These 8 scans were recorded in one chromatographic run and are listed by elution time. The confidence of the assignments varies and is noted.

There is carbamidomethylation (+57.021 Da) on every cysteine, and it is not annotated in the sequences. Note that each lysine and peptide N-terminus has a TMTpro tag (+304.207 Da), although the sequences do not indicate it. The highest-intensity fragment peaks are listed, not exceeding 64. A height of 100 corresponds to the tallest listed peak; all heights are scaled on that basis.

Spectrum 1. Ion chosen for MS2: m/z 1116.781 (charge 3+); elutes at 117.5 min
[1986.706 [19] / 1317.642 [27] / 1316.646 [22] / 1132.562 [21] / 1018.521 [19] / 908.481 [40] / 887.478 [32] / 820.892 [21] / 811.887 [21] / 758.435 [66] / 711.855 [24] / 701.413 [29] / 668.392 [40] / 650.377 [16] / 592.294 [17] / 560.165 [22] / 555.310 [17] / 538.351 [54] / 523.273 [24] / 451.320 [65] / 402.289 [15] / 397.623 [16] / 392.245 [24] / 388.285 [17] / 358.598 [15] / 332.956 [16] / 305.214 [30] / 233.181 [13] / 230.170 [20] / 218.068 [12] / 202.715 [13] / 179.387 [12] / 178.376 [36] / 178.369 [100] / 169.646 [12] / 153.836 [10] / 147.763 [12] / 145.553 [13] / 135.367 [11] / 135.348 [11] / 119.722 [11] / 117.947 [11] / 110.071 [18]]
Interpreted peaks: y1 +K at 451.320 | y2 +S at 538.351 | y3 +Y at 701.413 | y4 +G at 758.435 | y5 +E at 887.478 | y6 +M at 1018.521 | y7 +N at 1132.562 | y9 +PS at 1316.646 | b1 +S at 392.245 | b2 +Y at 555.310 | b3 +I at 668.392 | b3-H2O at 650.377 | b6-H3PO4 at 908.481 | b7-H3PO4++ at 523.273 | imm H at 110.071 | whole tag at 305.214 | y9 iso1 at 1317.642
Ranked matches:
- SYIGS(ph)NHS(ph)SLGS(ph)MS(ph)PSNMEGYSK (35%)
- SYIGS(ph)NHS(ph)S(ph)LGSMS(ph)PSNMEGYSK (30%)
- SYIGS(ph)NHSS(ph)LGS(ph)MS(ph)PSNMEGYSK (25%)
- SYIGS(ph)NHS(ph)S(ph)LGS(ph)MSPSNMEGYSK (5%)
Localization is not certain.
From protein: Coxsackievirus and adenovirus receptor homolog (Cxadr, P97792)

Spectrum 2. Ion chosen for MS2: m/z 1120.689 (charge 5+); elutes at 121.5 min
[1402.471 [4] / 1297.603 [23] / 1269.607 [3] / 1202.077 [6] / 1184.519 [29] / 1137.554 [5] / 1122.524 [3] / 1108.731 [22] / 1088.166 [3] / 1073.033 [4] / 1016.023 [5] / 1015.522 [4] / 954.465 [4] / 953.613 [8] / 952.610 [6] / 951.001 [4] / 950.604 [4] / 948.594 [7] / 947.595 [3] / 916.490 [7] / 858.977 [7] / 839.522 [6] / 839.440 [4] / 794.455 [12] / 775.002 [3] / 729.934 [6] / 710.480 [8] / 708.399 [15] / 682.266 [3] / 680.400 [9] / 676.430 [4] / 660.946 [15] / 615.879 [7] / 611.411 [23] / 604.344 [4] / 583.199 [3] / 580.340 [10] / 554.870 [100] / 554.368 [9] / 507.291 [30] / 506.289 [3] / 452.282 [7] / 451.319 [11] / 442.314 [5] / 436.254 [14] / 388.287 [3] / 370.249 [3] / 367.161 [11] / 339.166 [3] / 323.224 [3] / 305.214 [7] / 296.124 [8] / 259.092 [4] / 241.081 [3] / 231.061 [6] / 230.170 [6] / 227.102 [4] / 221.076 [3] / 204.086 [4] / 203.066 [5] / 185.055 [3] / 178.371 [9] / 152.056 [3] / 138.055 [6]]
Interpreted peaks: y1 +K at 451.319 | y2++ +K at 442.314 | y4 +PQ at 1108.731 | y4++ at 554.870 | y4+++ at 370.249 | y5++ +I at 611.411 | y6++ +V at 660.946 | y7++ +V at 710.480 | y8++ +E at 775.002 | y9++ +E at 839.522 | b1 +M at 436.254 | b2 +A at 507.291 | b3 +P at 604.344 | b6++ +PPK at 615.879 | b7++ +E at 680.400 | b8++ +V at 729.934 | b9++ +E at 794.455 | b10++ +E at 858.977 | b11++ +D at 916.490 | b12-H3PO4++ at 951.001 | b13-H3PO4++ at 1015.522 | b14-H3PO4++ at 1073.033 | b15-H3PO4++ at 1137.554 | b16-H3PO4++ at 1202.077 | internal DD-CO at 203.066 | internal DD at 231.061 | internal EE-H2O at 241.081 | internal EE at 259.092 | whole tag at 305.214 | b13-H3PO4++ iso1 at 1016.023
Ranked matches:
- MAPPPKEVEEDS(ph)EDEEMS(ph)EDEDDS(ph)S(ph)GEEEVVIPQKK (98%)
Chemical formula: C198[13C]28H364N44[15N]8O98P4S2; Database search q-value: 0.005; From protein: Nucleolin (Ncl, P09405); Residues the ladder does not order: P4-K6, S12-E27, P33-Q34

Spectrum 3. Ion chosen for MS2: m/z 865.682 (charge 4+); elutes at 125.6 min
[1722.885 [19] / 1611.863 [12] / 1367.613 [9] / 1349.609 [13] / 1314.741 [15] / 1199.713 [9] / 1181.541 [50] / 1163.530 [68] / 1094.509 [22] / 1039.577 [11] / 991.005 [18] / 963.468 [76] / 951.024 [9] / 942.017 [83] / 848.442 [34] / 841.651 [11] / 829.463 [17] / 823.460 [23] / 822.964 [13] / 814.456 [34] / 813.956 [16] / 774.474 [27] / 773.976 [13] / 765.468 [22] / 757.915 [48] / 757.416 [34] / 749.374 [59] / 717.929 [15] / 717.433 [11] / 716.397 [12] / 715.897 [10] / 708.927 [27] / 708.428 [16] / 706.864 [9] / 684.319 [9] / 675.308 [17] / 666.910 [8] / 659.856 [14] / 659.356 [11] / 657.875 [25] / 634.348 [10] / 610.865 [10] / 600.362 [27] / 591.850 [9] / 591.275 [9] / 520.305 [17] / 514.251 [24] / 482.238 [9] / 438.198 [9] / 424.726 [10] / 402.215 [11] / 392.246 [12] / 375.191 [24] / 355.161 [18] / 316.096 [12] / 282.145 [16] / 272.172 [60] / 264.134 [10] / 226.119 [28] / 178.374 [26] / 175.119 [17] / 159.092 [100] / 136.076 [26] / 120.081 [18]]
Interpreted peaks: y1 +R at 175.119 | y2 +P at 272.172 | b1 +S at 392.246 | b2 +Q at 520.305 | b3 +N at 634.348 | b4 +D at 749.374 | b5 +V at 848.442 | b6 +D at 963.468 | b7 +M at 1094.509 | b8 +S at 1181.541 | b9 +W at 1367.613 | y8-H3PO4 at 1199.713 | y8-H3PO4++ at 600.362 | b8-H2O at 1163.530 | b9-H2O at 1349.609 | internal PQE at 355.161 | imm W at 159.092
Ranked matches:
- SQNDVDMSWIPQETLNQINKAS(ph)PR (95%)
Chemical formula: C133[13C]14H238N37[15N]4O50PS; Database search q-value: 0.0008; From protein: Translocon-associated protein subunit alpha (Ssr1, Q9CY50); Residues the ladder does not order: I10-S22

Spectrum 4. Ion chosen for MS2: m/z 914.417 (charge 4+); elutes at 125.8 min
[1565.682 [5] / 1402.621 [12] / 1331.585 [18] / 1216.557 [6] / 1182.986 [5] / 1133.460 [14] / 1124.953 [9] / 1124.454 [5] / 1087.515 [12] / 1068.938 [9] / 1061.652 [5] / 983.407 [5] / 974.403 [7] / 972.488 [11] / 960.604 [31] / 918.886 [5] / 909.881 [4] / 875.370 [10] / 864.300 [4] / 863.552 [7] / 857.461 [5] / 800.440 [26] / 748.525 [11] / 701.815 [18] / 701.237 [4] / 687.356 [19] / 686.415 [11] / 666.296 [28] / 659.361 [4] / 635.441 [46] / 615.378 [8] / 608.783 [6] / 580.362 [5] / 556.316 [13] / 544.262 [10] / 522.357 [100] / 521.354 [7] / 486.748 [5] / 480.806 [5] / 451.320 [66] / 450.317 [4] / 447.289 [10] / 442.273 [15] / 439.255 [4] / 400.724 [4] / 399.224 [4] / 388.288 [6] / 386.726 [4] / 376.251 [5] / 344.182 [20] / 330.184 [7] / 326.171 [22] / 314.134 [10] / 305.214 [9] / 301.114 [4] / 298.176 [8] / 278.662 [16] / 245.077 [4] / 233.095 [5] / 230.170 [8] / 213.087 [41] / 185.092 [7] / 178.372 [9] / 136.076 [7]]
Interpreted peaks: y1 +K at 451.320 | y2 +A at 522.357 | y3 +L at 635.441 | y4 +I at 748.525 | y5 +D at 863.552 | y6 +P at 960.604 | y6++ at 480.806 | y7 +T at 1061.652 | b1 +H at 442.273 | b2 +N at 556.316 | b2++ at 278.662 | b3 +M at 687.356 | b3++ at 344.182 | b4 +I at 800.440 | b4++ at 400.724 | b5 +G at 857.461 | b6 +D at 972.488 | b6++ at 486.748 | b7 +D at 1087.515 | b7++ at 544.262 | b8 +E at 1216.557 | b8++ at 608.783 | b9 +D at 1331.585 | b9++ at 666.296 | b10 +A at 1402.621 | b10++ at 701.815 | b11 +Y at 1565.682 | b13-H3PO4++ at 875.370 | b14-H3PO4++ at 918.886 | b15-H3PO4++ at 983.407 | b17-H3PO4++ at 1068.938 | b18-H3PO4++ at 1133.460 | b19-H3PO4++ at 1182.986 | a3 at 659.361 | internal PD-CO at 185.092 | internal PD at 213.087 | internal MT at 233.095 | internal DE at 245.077 | internal EGN at 301.114 | internal TPD at 314.134 | internal PDI at 326.171 | internal PDIL at 439.255 | imm Y at 136.076 | whole tag at 305.214
Ranked matches:
- HNMIGDDEDAYS(ph)DSEGNEVMTPDILAK (85%)
- HNMIGDDEDAYSDS(ph)EGNEVMTPDILAK (15%)
Localization is not certain.
Chemical formula: C138[13C]14H239N34[15N]4O59PS2; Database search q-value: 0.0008; Residues the ladder does not order: S12-M20

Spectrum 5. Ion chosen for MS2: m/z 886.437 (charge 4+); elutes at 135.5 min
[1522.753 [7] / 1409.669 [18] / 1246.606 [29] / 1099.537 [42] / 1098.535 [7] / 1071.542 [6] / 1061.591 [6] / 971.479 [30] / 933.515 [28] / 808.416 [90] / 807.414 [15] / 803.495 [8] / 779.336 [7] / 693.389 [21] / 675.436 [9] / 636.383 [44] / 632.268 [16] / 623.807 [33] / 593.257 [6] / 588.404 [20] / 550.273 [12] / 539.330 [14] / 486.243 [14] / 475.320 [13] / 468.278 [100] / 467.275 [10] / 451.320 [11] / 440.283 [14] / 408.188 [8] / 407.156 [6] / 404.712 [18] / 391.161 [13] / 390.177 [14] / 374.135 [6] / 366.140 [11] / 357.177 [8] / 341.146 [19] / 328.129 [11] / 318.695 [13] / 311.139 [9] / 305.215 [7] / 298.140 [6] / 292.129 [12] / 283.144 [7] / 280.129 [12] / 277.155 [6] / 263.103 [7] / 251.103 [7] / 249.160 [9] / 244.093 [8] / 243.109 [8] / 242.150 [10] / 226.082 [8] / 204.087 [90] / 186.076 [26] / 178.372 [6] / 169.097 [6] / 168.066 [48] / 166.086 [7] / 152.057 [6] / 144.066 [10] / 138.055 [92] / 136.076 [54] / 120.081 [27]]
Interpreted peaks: y5 at 539.330 | y6 +P at 636.383 | y6++ at 318.695 | y9 +PAE at 933.515 | b2 +GL at 475.320 | b3 +L at 588.404 | b4 +S at 675.436 | b5 +Q at 803.495 | b8 +NGS at 1061.591 | imm F at 120.081 | whole tag at 305.215
Ranked matches:
- GLLSQNGSFGPS(ph)PVSGGECSPPLPAEPPGRPL (40%)
- GLLSQNGSFGPSPVSGGECS(ph)PPLPAEPPGRPL (40%)
- GLLSQNGSFGPSPVS(ph)GGECSPPLPAEPPGRPL (5%)
Localization is not certain.
From protein: Transport and Golgi organization protein 1 homolog (Mia3, Q8BI84)

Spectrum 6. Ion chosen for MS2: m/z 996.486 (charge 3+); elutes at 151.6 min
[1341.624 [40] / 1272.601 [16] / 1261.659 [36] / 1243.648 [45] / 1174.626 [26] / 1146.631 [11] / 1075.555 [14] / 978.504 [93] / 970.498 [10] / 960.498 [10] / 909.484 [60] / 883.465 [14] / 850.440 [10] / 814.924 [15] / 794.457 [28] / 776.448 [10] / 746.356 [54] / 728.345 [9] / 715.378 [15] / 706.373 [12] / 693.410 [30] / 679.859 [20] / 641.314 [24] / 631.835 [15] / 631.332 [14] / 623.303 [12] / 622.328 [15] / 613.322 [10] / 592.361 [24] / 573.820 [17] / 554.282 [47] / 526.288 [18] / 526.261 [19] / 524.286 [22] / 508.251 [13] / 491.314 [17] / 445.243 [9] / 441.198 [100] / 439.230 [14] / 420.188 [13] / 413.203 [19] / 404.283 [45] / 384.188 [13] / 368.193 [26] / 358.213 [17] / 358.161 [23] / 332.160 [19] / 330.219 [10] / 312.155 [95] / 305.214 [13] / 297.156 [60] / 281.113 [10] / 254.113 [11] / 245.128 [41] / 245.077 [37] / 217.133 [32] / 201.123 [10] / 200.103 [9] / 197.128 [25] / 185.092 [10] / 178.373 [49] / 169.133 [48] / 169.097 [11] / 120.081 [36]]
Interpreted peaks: y7 at 746.356 | b1 +V at 404.283 | b2 +S at 491.314 | b3 +T at 592.361 | b4 +T at 693.410 | b5 +T at 794.457 | b6 +D at 909.484 | b9 +S(ph)PV at 1272.601 | y7-H2O at 728.345 | b5-H2O at 776.448 | b7-H3PO4 at 978.504 | b8-H3PO4 at 1075.555 | b9-H3PO4 at 1174.626 | b10-H3PO4 at 1261.659 | b10-H2O at 1341.624 | internal PAQ at 297.156 | internal PVD at 312.155 | internal SPF at 332.160 | internal DEL at 358.161 | internal PFI at 358.213 | internal PAQA at 368.193 | internal SPAQ at 384.188 | internal PAQAA at 439.230 | internal PVDE at 441.198 | internal SPFI at 445.243 | internal PAQAAS at 526.261 | internal PVDEL at 554.282 | internal PVDELS at 641.314 | imm F at 120.081 | whole tag at 305.214
Ranked matches:
- VSTTTDS(ph)PVSPAQAASPFIPVDELSS (90%)
Chemical formula: C121[13C]7H205N28[15N]2O49P; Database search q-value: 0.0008; From protein: P2R1A-PPP2R2A-interacting phosphatase regulator 1 (Pabir1, Q9DB52); Residues the ladder does not order: S7-V9, S10-I19, P20-S26

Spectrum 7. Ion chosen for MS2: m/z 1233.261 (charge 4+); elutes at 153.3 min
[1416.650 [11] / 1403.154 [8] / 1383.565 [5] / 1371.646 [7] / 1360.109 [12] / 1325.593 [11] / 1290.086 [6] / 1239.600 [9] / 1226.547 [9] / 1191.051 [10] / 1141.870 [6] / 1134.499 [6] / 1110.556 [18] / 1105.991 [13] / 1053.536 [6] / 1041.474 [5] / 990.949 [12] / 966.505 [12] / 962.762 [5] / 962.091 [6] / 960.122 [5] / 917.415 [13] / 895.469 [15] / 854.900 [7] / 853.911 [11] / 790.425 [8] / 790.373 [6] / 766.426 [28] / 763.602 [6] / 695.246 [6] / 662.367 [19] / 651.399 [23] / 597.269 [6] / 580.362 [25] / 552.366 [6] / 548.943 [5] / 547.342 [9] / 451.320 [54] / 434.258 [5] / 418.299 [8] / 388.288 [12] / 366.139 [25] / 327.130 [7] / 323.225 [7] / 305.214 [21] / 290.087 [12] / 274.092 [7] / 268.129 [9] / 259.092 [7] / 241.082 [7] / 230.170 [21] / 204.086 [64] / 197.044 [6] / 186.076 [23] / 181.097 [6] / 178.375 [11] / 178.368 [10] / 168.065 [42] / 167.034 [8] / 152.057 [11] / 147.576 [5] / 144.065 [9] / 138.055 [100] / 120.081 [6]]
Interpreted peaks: y1 +K at 451.320 | y2 +E at 580.362 | y3 +A at 651.399 | y4 +D at 766.426 | y5 +E at 895.469 | y6 +A at 966.505 | y7 +S at 1053.536 | y8 +G at 1110.556 | y9 +E at 1239.600 | b1 +L at 418.299 | b2 +E at 547.342 | b3 +D at 662.367 | b4 +Q at 790.425 | y14-H3PO4++ at 853.911 | b13-H3PO4++ at 917.415 | b14-H3PO4++ at 990.949 | b15-H3PO4++ at 1041.474 | b16-H3PO4++ at 1105.991 | b17-H3PO4++ at 1134.499 | b18-H3PO4++ at 1191.051 | internal PS(ph)GLME at 695.246 | imm F at 120.081 | whole tag at 305.214
Ranked matches:
- LEDQMQEDREEGS(ph)FTEGLS(ph)EAS(ph)LPS(ph)GLMEGSAEDAEK (98%)
Chemical formula: C179[13C]14H311N45[15N]4O88P4S2; From protein: Caveolae-associated protein 2 (Cavin2, Q63918); Residues the ladder does not order: M5-M28

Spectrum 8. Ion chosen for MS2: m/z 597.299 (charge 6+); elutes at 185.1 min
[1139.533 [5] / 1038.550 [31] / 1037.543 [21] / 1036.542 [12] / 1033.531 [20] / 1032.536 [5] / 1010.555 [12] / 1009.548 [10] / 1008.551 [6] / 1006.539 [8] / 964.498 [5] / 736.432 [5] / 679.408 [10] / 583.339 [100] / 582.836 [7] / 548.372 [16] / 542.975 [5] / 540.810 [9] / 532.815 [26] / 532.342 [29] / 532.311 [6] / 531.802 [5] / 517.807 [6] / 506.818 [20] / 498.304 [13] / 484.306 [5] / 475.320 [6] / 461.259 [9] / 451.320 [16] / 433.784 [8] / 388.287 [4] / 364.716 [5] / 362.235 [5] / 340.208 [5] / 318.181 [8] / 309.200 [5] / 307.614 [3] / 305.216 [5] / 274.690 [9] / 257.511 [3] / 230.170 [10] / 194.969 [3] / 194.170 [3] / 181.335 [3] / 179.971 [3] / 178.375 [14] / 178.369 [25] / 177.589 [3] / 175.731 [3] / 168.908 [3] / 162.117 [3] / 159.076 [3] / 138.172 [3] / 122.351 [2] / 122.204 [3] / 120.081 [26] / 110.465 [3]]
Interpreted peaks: y1 +K at 451.320 | y2 +P at 548.372 | y2++ at 274.690 | b1 +G at 362.235 | b2 +I at 475.320 | b3 +G at 532.342 | b4 +F at 679.408 | b5 +G at 736.432 | y3-H3PO4++ at 309.200 | y16-H3PO4++ at 1036.542 | b9-NH3 at 1032.536 | internal IGF at 318.181 | imm F at 120.081 | whole tag at 305.216
Ranked matches:
- GIGFGQGAGCLSTDTGEHLGLQFQQS(ph)PK (90%)
Chemical formula: C140[13C]14H243N38[15N]4O51PS; From protein: Cysteine and glycine-rich protein 3 (Csrp3, P50462); Residues the ladder does not order: Q6-S26

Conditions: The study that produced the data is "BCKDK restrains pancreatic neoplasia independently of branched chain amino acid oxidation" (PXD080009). The sample originates from Mus musculus. Sample conditions: material: pancreas tissue; extract: phosphopeptide enrichment (Fe-NTA). Protein cleavage by trypsin. MS instrument: Orbitrap Fusion Lumos | fragmentation: HCD.